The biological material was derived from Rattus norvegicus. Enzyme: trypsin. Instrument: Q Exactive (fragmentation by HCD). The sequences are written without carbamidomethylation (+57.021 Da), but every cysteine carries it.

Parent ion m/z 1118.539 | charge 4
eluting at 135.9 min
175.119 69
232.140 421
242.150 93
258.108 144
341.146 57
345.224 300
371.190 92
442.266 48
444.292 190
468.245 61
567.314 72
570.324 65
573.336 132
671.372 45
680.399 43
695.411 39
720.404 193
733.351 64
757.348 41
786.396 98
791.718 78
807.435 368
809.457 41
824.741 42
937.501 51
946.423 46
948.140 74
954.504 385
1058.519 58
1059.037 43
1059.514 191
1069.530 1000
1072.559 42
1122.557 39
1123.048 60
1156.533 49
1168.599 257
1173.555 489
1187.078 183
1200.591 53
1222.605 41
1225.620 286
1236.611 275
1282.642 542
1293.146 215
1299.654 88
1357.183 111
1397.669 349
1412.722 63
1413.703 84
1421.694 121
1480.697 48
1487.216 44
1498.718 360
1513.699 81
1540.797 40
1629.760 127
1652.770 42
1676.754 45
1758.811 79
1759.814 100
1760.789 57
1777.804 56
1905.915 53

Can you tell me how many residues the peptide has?
40 residues.

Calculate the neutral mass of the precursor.
4470.127 Da [(m/z − 1.00728) × 4].

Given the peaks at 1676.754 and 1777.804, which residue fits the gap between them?
The observed gap, 101.050, agrees with the residue mass of threonine (T), 101.048.

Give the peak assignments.
y1 175.119, y2 232.140, internal-IQ 242.150, internal-QE 258.108, internal-PQD 341.146, y3 345.224, internal-IQE 371.190, b4 442.266, y4 444.292, internal-PIQE 468.245, internal-PIQEV 567.314, b6 570.324, y5 573.336, b7 671.372, internal-PIQEVL 680.399, y6 720.404, internal-PQDYTK 733.351, b14²⁺ 757.348, b8 786.396, b21³⁺ 791.718, y7 807.435, b22³⁺ 824.741, b9 946.423, b25³⁺ 948.140, y8 954.504, b19²⁺ 1058.519, b10 1059.514, y9 1069.530, b20²⁺ 1122.557, b11-NH3 1156.533, y10 1168.599, b11 1173.555, b21²⁺ 1187.078, y11 1225.620, b22²⁺ 1236.611, y12 1282.642, b23²⁺ 1293.146, b24²⁺ 1357.183, y13 1397.669, b25²⁺ 1421.694, y14-H2O 1480.697, b26²⁺ 1487.216, y14 1498.718, b14 1513.699, y15 1629.760, b15 1676.754, y16 1758.811, y16 13C 1759.814, b16-NH3 1760.789, b16 1777.804, b17 1905.915

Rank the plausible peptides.
1. AKELGATDCINPQDYTKPIQEVLQEMTDGGVDFSFEVIGR (99%)

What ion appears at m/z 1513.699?
m/z 1513.699: b14, the first 14 residues (AKELGATDCINPQD), charge 1+.

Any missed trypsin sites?
1 left uncut: after K2.